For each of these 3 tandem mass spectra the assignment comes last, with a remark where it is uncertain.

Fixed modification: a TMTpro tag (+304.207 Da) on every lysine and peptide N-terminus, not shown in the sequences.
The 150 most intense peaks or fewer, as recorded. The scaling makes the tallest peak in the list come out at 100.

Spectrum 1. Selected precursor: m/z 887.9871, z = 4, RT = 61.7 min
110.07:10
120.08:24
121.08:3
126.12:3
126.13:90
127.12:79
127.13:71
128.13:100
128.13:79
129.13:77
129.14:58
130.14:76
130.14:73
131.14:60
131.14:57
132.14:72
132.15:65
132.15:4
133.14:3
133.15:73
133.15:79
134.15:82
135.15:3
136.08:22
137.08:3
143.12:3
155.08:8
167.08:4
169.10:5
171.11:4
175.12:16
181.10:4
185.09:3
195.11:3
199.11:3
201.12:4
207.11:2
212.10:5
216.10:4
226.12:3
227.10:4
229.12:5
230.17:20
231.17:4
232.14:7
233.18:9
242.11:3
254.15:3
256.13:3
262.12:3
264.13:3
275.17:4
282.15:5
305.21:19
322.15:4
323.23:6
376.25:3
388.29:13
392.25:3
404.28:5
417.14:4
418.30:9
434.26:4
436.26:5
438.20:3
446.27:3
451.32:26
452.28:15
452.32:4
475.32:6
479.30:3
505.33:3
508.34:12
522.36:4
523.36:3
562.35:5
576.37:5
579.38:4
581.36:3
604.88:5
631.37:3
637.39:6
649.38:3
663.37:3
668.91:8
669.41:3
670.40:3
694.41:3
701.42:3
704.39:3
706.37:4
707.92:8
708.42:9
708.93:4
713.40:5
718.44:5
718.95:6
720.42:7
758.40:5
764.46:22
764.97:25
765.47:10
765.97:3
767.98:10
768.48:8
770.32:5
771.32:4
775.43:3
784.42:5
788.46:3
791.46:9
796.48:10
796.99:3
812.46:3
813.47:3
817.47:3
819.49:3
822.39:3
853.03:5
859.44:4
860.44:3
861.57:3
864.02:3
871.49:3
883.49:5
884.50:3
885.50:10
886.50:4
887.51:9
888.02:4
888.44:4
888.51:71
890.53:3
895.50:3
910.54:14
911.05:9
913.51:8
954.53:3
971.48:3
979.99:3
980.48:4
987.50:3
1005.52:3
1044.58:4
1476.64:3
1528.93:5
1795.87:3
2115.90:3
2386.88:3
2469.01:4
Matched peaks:
y1+: 451.32
y2+: 508.34
y3+: 637.39
y4+: 784.42
y5+: 883.49
y6+: 954.53
b1+: 376.25
b4+: 663.37
b6++: 604.88
b8++: 668.91
b9++: 718.44
b10++: 767.98
b11++: 796.48
b12++: 853.03
b13++: 910.54
y4-CH4SO+: 720.42
y5-CH4SO+: 819.49
y6-CH4SO+: 890.53
tag ion: 305.21
tag reporter: 126.12
tag reporter: 126.13
tag reporter: 127.12
tag reporter: 127.13
tag reporter: 128.13
tag reporter: 128.13
tag reporter: 129.13
tag reporter: 129.14
tag reporter: 130.14
tag reporter: 130.14
tag reporter: 131.14
tag reporter: 131.14
tag reporter: 132.14
tag reporter: 132.15
tag reporter: 132.15
tag reporter: 133.14
tag reporter: 133.15
tag reporter: 133.15
tag reporter: 134.15
tag reporter: 135.15
y1+ M+1: 452.32
b8++ M+1: 669.41
b9++ M+1: 718.95
b10++ M+1: 768.48
b11++ M+1: 796.99
y5+ M+1: 884.50
b13++ M+1: 911.05
Proposed peptide: ASEAIKGAVVGIDLGTTNSCVAVM[Oxidation]EGK 0.99
Monoisotopic mass: 3547.9411 Da; Organism: Homo sapiens

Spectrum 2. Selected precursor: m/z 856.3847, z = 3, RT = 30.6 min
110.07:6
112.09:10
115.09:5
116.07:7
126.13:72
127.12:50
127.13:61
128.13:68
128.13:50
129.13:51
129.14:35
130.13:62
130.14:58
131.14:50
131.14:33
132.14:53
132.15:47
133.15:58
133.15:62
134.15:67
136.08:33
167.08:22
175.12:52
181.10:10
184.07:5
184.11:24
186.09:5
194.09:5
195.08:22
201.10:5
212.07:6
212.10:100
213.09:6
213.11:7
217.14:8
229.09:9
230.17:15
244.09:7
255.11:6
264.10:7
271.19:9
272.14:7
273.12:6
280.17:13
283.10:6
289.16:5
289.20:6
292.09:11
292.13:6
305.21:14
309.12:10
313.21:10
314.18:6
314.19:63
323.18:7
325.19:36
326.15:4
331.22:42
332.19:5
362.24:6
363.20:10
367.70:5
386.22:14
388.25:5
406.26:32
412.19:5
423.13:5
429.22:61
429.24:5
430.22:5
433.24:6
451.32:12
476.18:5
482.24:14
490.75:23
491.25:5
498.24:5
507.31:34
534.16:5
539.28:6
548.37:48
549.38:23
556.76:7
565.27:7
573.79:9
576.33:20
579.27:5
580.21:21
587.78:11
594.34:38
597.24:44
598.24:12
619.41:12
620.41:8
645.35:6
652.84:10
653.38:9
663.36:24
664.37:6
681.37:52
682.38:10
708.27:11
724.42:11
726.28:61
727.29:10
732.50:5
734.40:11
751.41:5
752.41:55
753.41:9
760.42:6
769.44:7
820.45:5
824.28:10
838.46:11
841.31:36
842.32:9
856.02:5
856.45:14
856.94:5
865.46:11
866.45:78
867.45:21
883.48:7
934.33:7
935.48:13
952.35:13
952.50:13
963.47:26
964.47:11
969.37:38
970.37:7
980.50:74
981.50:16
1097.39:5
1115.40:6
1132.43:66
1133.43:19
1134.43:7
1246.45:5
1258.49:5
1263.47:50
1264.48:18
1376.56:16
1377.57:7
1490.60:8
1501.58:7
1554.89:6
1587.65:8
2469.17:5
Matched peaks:
y1+: 175.12
y2+: 331.22
y4+: 597.24
y5+: 726.28
y6+: 841.31
y7+: 969.37
y8+: 1132.43
y9+: 1263.47
y10+: 1376.56
y11+: 1490.60
y12+: 1587.65
b1+: 406.26
b2+: 507.31
b3+: 594.34
b4+: 681.37
b5+: 752.41
b6+: 866.45
b7+: 980.50
y2-H2O+: 313.21
y2-NH3+: 314.19
y3-NH3+: 429.22
y4-NH3+: 580.21
y5-H2O+: 708.27
y6-NH3+: 824.28
y7-NH3+: 952.35
y7-H2O++: 476.18
y8-NH3+: 1115.40
y9-NH3+: 1246.45
b3-H2O+: 576.33
b4-H2O+: 663.36
b5-H2O+: 734.40
b7-NH3+: 963.47
a4+: 653.38
a5+: 724.42
a6+: 838.46
a7+: 952.50
internal NP-CO: 184.11
internal AN: 186.09
internal NN-CO: 201.10
internal NP: 212.10
internal NN: 229.09
internal QD: 244.09
internal SAN-H2O: 255.11
internal DR: 272.14
internal SAN: 273.12
internal YQ: 292.13
internal PNL: 325.19
internal NNP: 326.15
internal C[Trioxidation]DR: 423.13
imm. R-NH3: 112.09
imm. Y: 136.08
tag ion: 305.21
tag reporter: 126.13
tag reporter: 127.12
tag reporter: 127.13
tag reporter: 128.13
tag reporter: 128.13
tag reporter: 129.13
tag reporter: 129.14
tag reporter: 130.13
tag reporter: 130.14
tag reporter: 131.14
tag reporter: 131.14
tag reporter: 132.14
tag reporter: 132.15
tag reporter: 133.15
tag reporter: 133.15
tag reporter: 134.15
internal NP M+1: 213.11
y3-NH3+ M+1: 430.22
y4+ M+1: 598.24
b4-H2O+ M+1: 664.37
b4+ M+1: 682.38
y5+ M+1: 727.29
b5+ M+1: 753.41
y6+ M+1: 842.32
b6+ M+1: 867.45
b7-NH3+ M+1: 964.47
y7+ M+1: 970.37
b7+ M+1: 981.50
y8+ M+1: 1133.43
y8+ M+2: 1134.43
y9+ M+1: 1264.48
y10+ M+1: 1377.57
Proposed peptide: TTSSANNPNLMYQDEC[Trioxidation]DRR 0.90
Monoisotopic mass: 2566.1349 Da; Organism: Homo sapiens

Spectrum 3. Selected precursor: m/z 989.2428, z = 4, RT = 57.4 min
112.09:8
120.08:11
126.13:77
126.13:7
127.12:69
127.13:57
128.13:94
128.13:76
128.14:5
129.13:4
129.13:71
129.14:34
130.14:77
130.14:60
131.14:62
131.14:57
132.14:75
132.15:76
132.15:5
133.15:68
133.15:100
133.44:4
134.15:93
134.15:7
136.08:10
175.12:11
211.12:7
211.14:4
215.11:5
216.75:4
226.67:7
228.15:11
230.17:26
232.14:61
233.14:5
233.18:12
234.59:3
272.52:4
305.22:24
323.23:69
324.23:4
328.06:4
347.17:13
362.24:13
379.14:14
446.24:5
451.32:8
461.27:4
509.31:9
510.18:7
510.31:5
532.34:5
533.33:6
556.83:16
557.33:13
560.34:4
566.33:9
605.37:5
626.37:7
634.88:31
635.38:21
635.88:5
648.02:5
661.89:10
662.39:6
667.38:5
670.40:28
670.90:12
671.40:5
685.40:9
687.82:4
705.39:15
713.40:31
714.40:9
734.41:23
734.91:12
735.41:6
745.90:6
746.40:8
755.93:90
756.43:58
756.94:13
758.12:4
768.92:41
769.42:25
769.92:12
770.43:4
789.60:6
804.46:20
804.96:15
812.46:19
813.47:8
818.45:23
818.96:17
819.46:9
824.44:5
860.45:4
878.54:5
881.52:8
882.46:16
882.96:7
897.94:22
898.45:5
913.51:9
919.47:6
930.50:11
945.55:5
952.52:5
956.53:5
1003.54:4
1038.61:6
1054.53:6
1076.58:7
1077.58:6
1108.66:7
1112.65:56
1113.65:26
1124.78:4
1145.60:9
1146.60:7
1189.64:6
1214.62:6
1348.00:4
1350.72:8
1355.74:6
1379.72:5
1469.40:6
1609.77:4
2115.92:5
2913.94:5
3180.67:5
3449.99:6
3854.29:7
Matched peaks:
y1+: 175.12
y2+: 232.14
y3+: 347.17
y4+: 446.24
b1+: 362.24
b2+: 509.31
b3+: 566.33
b4+: 713.40
b5+: 812.46
b6+: 913.51
y2-NH3+: 215.11
a4+: 685.40
imm. R-NH3: 112.09
imm. F: 120.08
tag ion: 305.22
tag reporter: 126.13
tag reporter: 126.13
tag reporter: 127.12
tag reporter: 127.13
tag reporter: 128.13
tag reporter: 128.13
tag reporter: 128.14
tag reporter: 129.13
tag reporter: 129.13
tag reporter: 129.14
tag reporter: 130.14
tag reporter: 130.14
tag reporter: 131.14
tag reporter: 131.14
tag reporter: 132.14
tag reporter: 132.15
tag reporter: 132.15
tag reporter: 133.15
tag reporter: 133.15
tag reporter: 134.15
tag reporter: 134.15
y2+ M+1: 233.14
b2+ M+1: 510.31
b4+ M+1: 714.40
b5+ M+1: 813.47
Proposed peptide: GFGFVTFENIDDAKDAM[Oxidation]MAMN[Deamidated]GKSVDGR selected as M+1 0.50; alternatively GFGFVTFEN[Deamidated]IDDAKDAM[Oxidation]MAMNGKSVDGR selected as M+1 0.15; alternatively GFGFVTFENIDDAKDAMMAM[Oxidation]NGKSVDGR selected as M+2 0.10; alternatively GFGFVTFENIDDAKDAMM[Oxidation]AMNGKSVDGR selected as M+2 0.10; alternatively other 0.15

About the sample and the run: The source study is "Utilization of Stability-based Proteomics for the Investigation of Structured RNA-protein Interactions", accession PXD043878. Source species: Homo sapiens. The sample: strain: LNCaP; material: nuclear lysate. Digestion protease: trypsin. The fragmentation method was HCD, and the measurements were made on Orbitrap Exploris 480.